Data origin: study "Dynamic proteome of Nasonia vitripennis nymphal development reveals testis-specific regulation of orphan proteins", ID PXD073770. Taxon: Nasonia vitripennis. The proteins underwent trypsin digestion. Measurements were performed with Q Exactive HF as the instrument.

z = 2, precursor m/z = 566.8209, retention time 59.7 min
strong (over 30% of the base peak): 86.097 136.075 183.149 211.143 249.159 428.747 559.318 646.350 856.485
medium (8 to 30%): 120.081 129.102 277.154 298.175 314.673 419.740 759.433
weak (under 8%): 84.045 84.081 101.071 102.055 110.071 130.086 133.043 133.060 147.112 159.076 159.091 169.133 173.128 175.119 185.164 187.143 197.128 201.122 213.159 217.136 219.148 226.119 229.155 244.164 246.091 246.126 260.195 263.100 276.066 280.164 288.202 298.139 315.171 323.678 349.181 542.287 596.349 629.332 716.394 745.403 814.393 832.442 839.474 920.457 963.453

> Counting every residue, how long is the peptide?
It contains 10 residues.

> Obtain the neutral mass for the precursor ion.
First m/z − 1.00728, then × 2: 1131.627 Da.

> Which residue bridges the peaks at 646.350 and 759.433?
Between the peaks lies a gap of 113.083, matching leucine or isoleucine (L/I), for which the residue mass is 113.084.

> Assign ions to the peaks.
y1 175.119, y3 349.181, y5 559.318, y5²⁺ 280.164, y6 646.350, y6²⁺ 323.678, y7 759.433, y8 856.485, y8²⁺ 428.747, b2 277.154, y5-NH3 542.287, y6-H2O²⁺ 314.673, y8-H2O²⁺ 419.740, a2 249.159, int. LS-CO 173.128, int. IP-CO 183.149, int. LS 201.122, int. IP 211.143, int. PLS 298.175, immonium L/I 86.097, immonium Y 136.075

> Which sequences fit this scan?
YIPLSPLSSR (0.99)

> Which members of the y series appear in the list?
y1, y3, y5, y6, y7 and y8.

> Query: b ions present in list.
b2.

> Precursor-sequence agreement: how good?
Calculated m/z 566.8217 implies an error of -1.4 ppm.